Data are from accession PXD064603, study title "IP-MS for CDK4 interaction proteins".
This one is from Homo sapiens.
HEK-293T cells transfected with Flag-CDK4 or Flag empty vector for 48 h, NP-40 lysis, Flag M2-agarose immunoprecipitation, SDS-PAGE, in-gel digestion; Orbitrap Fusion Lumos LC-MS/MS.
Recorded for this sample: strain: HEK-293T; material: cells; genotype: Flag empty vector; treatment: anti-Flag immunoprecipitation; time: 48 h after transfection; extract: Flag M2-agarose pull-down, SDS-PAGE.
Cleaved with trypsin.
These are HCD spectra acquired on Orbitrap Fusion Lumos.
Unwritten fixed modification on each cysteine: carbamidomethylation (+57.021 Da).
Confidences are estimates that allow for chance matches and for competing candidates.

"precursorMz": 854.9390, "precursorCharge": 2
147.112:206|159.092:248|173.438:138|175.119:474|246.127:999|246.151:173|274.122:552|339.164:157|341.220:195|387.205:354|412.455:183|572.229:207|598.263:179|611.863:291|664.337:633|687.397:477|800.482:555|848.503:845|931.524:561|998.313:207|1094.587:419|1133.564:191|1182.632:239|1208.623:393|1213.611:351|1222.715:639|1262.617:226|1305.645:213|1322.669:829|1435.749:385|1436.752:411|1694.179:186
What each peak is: immonium W at 159.092, y1 at 175.119, a2 at 246.127, b2 at 274.122, int LLN at 341.220, b3 at 387.205, b5-NH3 at 598.263, y5 at 687.397, y6 at 800.482, y7 at 931.524, y8 at 1094.587, y9 at 1208.623, y10-NH3 at 1305.645, y10 at 1322.669, y11 at 1435.749, y11 iso1 at 1436.752
Best candidate: CLLNNYMIWNLVR - almost certain
Theoretical neutral mass: 1707.8589 Da
Precursor mass error: +2.7 ppm
Bonds covered: 8 of 12
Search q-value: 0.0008
From protein: Endothelin-converting enzyme 1 (ECE1, P42892)
Location: 388-400
Protein's organism: Homo sapiens
Observed mass: 1707.863 Da